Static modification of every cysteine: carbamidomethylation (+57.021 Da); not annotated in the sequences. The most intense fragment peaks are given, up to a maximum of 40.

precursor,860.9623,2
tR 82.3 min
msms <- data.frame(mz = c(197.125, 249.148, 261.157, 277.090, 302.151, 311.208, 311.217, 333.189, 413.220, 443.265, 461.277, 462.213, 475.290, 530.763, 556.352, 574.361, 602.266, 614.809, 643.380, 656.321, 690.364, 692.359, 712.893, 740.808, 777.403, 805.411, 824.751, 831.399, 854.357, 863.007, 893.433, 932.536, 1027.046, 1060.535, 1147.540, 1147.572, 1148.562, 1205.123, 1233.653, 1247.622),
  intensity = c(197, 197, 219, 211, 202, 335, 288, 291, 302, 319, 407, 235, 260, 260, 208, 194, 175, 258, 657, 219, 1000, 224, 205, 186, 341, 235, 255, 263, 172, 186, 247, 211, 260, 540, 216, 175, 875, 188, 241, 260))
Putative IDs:
  LTLFVSPWSPPAFMK, probability 90%
PTMs: none
Chemical formula: C85H125N17O19S
Monoisotopic mass: 1719.9058 Da
Bonds covered: 5 of 14
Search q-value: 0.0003
Observed mass: 1719.910 Da
Residues whose order the peaks leave open: L1-F4, P7-W8, P10-K15
Labelled peaks: 197.13 [b2-H2O+] | 413.22 [int. PPAF] | 461.28 [int. TLFV] | 475.29 [b4+] | 530.76 [y9++] | 556.35 [b5-H2O+] | 574.36 [b5+] | 614.81 [y11-H2O++] | 643.38 [b6-H2O+] | 690.36 [y6+] | 777.40 [y7+] | 1060.54 [y9+] | 1147.57 [y10+]

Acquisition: The sample is from Flavobacterium johnsoniae. The sample: medium: CYE medium. The peptides result from digestion with trypsin. Note that the instrument was timsTOF Pro.